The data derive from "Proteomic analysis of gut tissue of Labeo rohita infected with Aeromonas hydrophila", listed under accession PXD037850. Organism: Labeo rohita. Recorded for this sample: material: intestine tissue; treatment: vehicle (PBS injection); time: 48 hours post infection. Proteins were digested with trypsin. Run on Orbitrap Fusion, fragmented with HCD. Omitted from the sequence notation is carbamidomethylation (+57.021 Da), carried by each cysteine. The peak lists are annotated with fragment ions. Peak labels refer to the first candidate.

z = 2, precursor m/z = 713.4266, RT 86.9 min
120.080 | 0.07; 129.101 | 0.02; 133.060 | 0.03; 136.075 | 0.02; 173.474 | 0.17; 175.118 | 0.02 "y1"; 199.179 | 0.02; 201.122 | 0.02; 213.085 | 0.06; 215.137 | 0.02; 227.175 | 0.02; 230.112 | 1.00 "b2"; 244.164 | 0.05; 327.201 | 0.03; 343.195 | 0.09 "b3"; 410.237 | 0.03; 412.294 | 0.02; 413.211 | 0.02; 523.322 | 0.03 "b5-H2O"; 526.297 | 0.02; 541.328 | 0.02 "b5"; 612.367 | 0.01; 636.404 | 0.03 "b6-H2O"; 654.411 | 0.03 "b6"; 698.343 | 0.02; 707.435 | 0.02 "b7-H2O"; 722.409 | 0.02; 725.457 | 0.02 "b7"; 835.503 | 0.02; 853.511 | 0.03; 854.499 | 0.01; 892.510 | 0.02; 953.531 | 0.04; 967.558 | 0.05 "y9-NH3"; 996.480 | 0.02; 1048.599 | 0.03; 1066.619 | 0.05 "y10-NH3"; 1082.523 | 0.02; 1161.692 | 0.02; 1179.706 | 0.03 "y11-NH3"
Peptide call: [+43.0058]-SVLVVLALVAQDR
Est. probability: 80%
Also possible: n/a
Precursor neutral mass: 1424.839 Da